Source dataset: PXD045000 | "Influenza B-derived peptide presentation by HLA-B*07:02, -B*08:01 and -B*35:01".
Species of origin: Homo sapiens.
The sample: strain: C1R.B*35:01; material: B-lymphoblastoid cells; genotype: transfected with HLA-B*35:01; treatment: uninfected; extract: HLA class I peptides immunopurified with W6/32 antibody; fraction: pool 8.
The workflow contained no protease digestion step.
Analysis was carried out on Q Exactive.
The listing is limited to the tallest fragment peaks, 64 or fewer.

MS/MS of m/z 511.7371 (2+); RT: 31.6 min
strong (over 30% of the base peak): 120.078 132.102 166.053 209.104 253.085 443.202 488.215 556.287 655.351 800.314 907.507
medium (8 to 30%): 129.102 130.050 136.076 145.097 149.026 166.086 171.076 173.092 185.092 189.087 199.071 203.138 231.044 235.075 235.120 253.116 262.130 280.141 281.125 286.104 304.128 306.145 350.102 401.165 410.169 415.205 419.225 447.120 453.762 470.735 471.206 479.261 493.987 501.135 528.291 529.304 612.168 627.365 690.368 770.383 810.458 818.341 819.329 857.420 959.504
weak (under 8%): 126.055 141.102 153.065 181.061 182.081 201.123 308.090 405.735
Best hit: HAAYLVDSM[+15.9949], firm, 99%
Elemental formula: C44H67N11O15S
Error: +5.6 ppm
Cleavages seen: 7 of 8
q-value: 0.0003
Measured neutral mass: 1021.460 Da
Peak annotations: {"166.053": "y1 +M[+15.9949]", "253.085": "y2 +S", "209.104": "b2 +HA", "280.141": "b3 +A", "443.202": "b4 +Y", "556.287": "b5 +L", "655.351": "b6 +V", "770.383": "b7 +D", "857.420": "b8 +S", "189.087": "y2-64", "235.075": "y2-18", "350.102": "y3-18", "262.130": "b3-18", "415.205": "a4", "528.291": "a5", "627.365": "a6", "306.145": "int(AAY)", "136.076": "immonium Y"}